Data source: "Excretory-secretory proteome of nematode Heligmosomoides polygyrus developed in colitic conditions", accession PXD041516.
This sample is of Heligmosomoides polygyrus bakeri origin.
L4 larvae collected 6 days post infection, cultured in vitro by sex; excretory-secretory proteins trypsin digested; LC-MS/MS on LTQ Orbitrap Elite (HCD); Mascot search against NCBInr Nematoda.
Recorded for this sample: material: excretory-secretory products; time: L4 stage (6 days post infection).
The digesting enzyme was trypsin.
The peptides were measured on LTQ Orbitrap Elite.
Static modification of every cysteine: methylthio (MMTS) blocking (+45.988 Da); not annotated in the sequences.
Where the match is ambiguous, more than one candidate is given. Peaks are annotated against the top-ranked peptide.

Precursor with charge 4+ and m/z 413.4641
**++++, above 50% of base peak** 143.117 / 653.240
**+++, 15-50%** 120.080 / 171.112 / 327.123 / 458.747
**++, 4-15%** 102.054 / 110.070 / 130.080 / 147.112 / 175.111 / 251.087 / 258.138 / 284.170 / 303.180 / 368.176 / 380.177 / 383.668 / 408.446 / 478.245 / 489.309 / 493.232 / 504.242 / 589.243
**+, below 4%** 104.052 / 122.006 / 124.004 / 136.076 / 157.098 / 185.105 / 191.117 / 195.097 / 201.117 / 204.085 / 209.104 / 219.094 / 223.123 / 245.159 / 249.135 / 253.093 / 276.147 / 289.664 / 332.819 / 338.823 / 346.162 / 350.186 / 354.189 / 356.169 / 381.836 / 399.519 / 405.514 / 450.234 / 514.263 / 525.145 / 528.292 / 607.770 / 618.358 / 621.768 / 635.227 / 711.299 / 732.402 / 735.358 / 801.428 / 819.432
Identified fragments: 489.309 (y4), 245.159 (y4²⁺), 618.358 (y5 +E), 732.402 (y6 +N), 819.432 (y7 +S), 458.747 (y8²⁺ +P), 478.245 (y12³⁺), 356.169 (b3 +FAH), 493.232 (b4 +H), 735.358 (b6 +IE), 801.428 (y7-H2O), 450.234 (y8-NH3²⁺), 514.263 (y9-H2O²⁺), 191.117 (a2), 346.162 (int. AHH), 102.054 (immonium E), 110.070 (immonium H), 120.080 (immonium F)
Match: FAHHIEPSNESVKR
Reliability: firm
Mods: none | Error: -0.1 ppm | Matched intensity: 22% | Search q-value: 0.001 | Observed mass: 1649.827 Da | Order not fixed by the main ion series: F1-A2, I5-E6, S11-R14